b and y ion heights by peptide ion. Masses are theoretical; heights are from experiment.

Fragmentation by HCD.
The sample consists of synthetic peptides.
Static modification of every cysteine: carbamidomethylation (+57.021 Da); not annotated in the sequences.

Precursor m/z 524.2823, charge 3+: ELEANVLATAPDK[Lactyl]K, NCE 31
147.1128 | 24 (y1)
243.1339 | 19 (b2)
280.1579 | 22 (y4^2)
347.2289 | 42 (y2)
372.1765 | 5 (b3)
443.2137 | 9 (b4)
462.2558 | 10 (y3)
557.2566 | 8 (b5)
559.3086 | 100 (y4)
630.3457 | 16 (y5)
656.3250 | 18 (b6)
712.8670 | 2 (b13^2)
731.3934 | 16 (y6)
802.4305 | 33 (y7)
840.4462 | 4 (b8)
915.5146 | 3 (y8)

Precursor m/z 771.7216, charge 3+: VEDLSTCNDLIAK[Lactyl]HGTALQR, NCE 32
175.1190 | 24 (y1)
229.1183 | 60 (b2)
303.1775 | 5 (y2)
344.1452 | 100 (b3)
391.7170 | 5 (y7^2)
416.2616 | 4 (y3)
487.2987 | 6 (y4)
491.7751 | 3 (y8^2)
527.2936 | 10 (y9^2)
544.2613 | 5 (b5)
583.8356 | 9 (y10^2)
588.3464 | 5 (y5)
640.3777 | 18 (y11^2)
645.3090 | 1 (b6)
645.3679 | 34 (y6)
697.8912 | 9 (y12^2)
754.9126 | 6 (y13^2)
766.3691 | 1 (b13^2)
782.4268 | 48 (y7)
982.5428 | 19 (y8)
1053.5800 | 46 (y9)
1166.6641 | 15 (y10)
1279.7480 | 8 (y11)
1394.7750 | 2 (y12)
1508.8180 | 5 (y13)
1668.7898 | 1 (b14)

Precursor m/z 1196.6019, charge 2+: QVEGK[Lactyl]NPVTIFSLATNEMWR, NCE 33
175.1190 | 23 (y1)
228.1343 | 24 (b2)
357.1768 | 12 (b3)
361.1983 | 5 (y2)
414.1983 | 16 (b4)
492.2387 | 8 (y3)
614.3144 | 10 (b5)
621.2814 | 4 (y4)
728.3574 | 6 (b6)
735.3243 | 7 (y5)
836.3719 | 14 (y6)
907.4091 | 28 (y7)
1020.4931 | 16 (y8)
1254.5936 | 66 (y10)
1367.6776 | 34 (y11)
1468.7253 | 56 (y12)
1567.7937 | 9 (y13)
1664.8464 | 100 (y14)
1778.8894 | 30 (y15)

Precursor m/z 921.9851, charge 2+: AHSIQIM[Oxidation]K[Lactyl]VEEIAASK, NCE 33
147.1128 | 14 (y1)
209.1033 | 100 (b2)
234.1448 | 25 (y2)
296.1353 | 53 (b3)
305.1819 | 25 (y3)
376.2191 | 30 (y4)
409.2194 | 10 (b4)
489.3031 | 13 (y5)
499.2604 | 8 (b8^2)
537.2780 | 22 (b5)
548.7946 | 6 (b9^2)
613.3159 | 10 (b10^2)
618.3457 | 11 (y6)
650.3621 | 19 (b6)
677.8372 | 10 (b11^2)
734.3792 | 2 (b12^2)
747.3883 | 20 (y7)
797.3975 | 12 (b7)
846.4567 | 11 (y8)
886.4666 | 11 (y15^2)
997.5135 | 13 (b8)
1046.5729 | 13 (y9)
1096.5819 | 14 (b9)
1193.6083 | 12 (y10)
1225.6245 | 9 (b10)
1306.6923 | 13 (y11)
1354.6671 | 15 (b11)
1434.7509 | 11 (y12)
1467.7512 | 6 (b12)
1538.7883 | 5 (b13)
1547.8350 | 5 (y13)
1634.8669 | 14 (y14)

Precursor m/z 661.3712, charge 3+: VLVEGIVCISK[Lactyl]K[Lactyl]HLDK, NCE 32
147.1128 | 48 (y1)
213.1598 | 100 (b2)
262.1397 | 15 (y2)
312.2282 | 10 (b3)
375.2238 | 32 (y3)
498.2922 | 28 (b5)
512.2827 | 62 (y4)
611.3763 | 1 (b6)
635.8574 | 14 (b11^2)
712.3988 | 22 (y5)
771.4214 | 17 (y12^2)
835.9427 | 17 (y13^2)
912.5149 | 5 (y6)
942.0190 | 3 (y15^2)
999.5469 | 16 (y7)
1112.6310 | 23 (y8)
1270.7075 | 1 (b11)

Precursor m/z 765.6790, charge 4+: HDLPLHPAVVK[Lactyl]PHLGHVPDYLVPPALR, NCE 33
175.1190 | 16 (y1)
253.0931 | 27 (b2)
277.1765 | 15 (y5^2)
288.2030 | 4 (y2)
357.1901 | 22 (b6^2)
366.1772 | 21 (b3)
441.2350 | 10 (b8^2)
456.2929 | 10 (y4)
490.7693 | 9 (b9^2)
540.3035 | 6 (b10^2)
553.3456 | 100 (y5)
576.3140 | 30 (b5)
607.6688 | 19 (b16^3)
640.3615 | 8 (b11^2)
640.6916 | 13 (b17^3)
652.4141 | 23 (y6)
711.3848 | 9 (b19^3)
713.3729 | 32 (b6)
757.4174 | 6 (b13^2)
765.4981 | 12 (y7)
765.7393 | 9 (b20^3)
813.9594 | 4 (b14^2)
842.4701 | 10 (y15^2)
890.9965 | 11 (y16^2)
910.9996 | 19 (b16^2)
928.5615 | 15 (y8)
960.5338 | 14 (b17^2)
1040.5887 | 6 (y18^2)
1043.5884 | 7 (y9)
1066.5736 | 4 (b19^2)
1079.5996 | 7 (b10)
1125.6415 | 7 (y20^2)
1140.6411 | 70 (y10)
1148.1053 | 7 (b20^2)
1174.1678 | 16 (y21^2)
1239.7096 | 6 (y11)
1279.7157 | 4 (b11)
1433.7899 | 7 (y13)

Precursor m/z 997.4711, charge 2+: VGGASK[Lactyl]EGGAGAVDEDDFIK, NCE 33
147.1128 | 15 (y1)
157.0972 | 25 (b2)
214.1186 | 27 (b3)
260.1969 | 20 (y2)
285.1557 | 18 (b4)
407.2653 | 23 (y3)
522.2922 | 21 (y4)
572.3038 | 12 (b6)
637.3192 | 20 (y5)
766.3618 | 25 (y6)
881.3887 | 44 (y7)
980.4571 | 10 (y8)
1051.4943 | 19 (y9)
1108.5157 | 56 (y10)
1179.5529 | 25 (y11)
1236.5742 | 31 (y12)
1293.5957 | 100 (y13)
1422.6383 | 48 (y14)
1709.7865 | 13 (y16)

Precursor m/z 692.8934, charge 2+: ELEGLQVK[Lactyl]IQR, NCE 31
175.1190 | 40 (y1)
243.1339 | 47 (b2)
303.1775 | 30 (y2)
358.2267 | 1 (y5^2)
372.1765 | 7 (b3)
416.2616 | 40 (y3)
422.2560 | 4 (y6^2)
429.1980 | 13 (b4)
478.7980 | 1 (y7^2)
542.2820 | 7 (b5)
571.8300 | 2 (y9^2)
605.8375 | 1 (b10^2)
616.3777 | 61 (y4)
628.3721 | 2 (y10^2)
670.3406 | 2 (b6)
715.4461 | 63 (y5)
769.4091 | 2 (b7)
843.5047 | 100 (y6)
956.5887 | 11 (y7)
969.5251 | 2 (b8)
1013.6102 | 65 (y8)
1142.6528 | 35 (y9)
1210.6677 | 1 (b10)
1255.7368 | 1 (y10)

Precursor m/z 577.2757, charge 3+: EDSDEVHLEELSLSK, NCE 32
147.1128 | 50 (y1)
217.6341 | 1 (y4^2)
234.1448 | 81 (y2)
245.0768 | 44 (b2)
274.1761 | 5 (y5^2)
332.1089 | 24 (b3)
347.2289 | 19 (y3)
434.2609 | 54 (y4)
447.1358 | 5 (b4)
459.7608 | 6 (y8^2)
527.7198 | 2 (b9^2)
528.2902 | 100 (y9^2)
547.3450 | 26 (y5)
576.1784 | 1 (b5)
577.8244 | 71 (y10^2)
642.3457 | 27 (y11^2)
676.3876 | 32 (y6)
692.2991 | 1 (b12^2)
699.8592 | 75 (y12^2)
743.3752 | 69 (y13^2)
792.3572 | 7 (b14^2)
800.8887 | 20 (y14^2)
805.4302 | 43 (y7)
918.5142 | 65 (y8)
925.3898 | 1 (b8)
1054.4324 | 2 (b9)
1055.5731 | 31 (y9)
1154.6416 | 2 (y10)
1183.4750 | 1 (b10)
1283.6842 | 2 (y11)
1383.5911 | 1 (b12)